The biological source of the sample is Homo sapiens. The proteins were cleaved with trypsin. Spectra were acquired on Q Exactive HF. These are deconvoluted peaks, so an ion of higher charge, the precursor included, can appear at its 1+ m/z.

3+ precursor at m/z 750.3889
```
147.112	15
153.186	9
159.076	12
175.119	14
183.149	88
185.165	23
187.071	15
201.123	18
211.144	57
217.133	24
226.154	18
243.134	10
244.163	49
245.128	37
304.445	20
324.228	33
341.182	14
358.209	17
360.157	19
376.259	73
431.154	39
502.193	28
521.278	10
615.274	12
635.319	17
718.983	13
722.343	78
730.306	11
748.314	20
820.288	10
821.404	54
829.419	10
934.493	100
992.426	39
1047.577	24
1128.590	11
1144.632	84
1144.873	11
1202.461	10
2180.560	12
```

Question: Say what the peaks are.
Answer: 147.112 = y1 +K | 244.163 = y2 +P | 358.209 = y3 +N | 521.278 = y4 +Y | 635.319 = y5 +N | 722.343 = y6 +S | 821.404 = y7 +V | 934.493 = y8 +L | 1047.577 = y9 +I | 1144.632 = y10 +P | 187.071 = b2 +EG | 748.314 = b7 | 992.426 = b9 +PF | 226.154 = y2-H2O | 341.182 = y3-NH3 | 431.154 = b4-H2O | 502.193 = b5-H2O | 615.274 = b6-H2O | 730.306 = b7-H2O | 159.076 = a2 | 183.149 = internal IP-CO | 211.144 = internal IP | 217.133 = internal PF-CO | 245.128 = internal PF | 324.228 = internal IPI

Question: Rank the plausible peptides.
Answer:
1) EGFDALDPFIPILVSNYNPK (secure)

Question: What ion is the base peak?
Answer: Ion: y8. m/z: 934.493. Corresponds to the last 8 residues (LVSNYNPK), charge 1+.

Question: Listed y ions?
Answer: y1, y2, y3, y4, y5, y6, y7, y8, y9 and y10.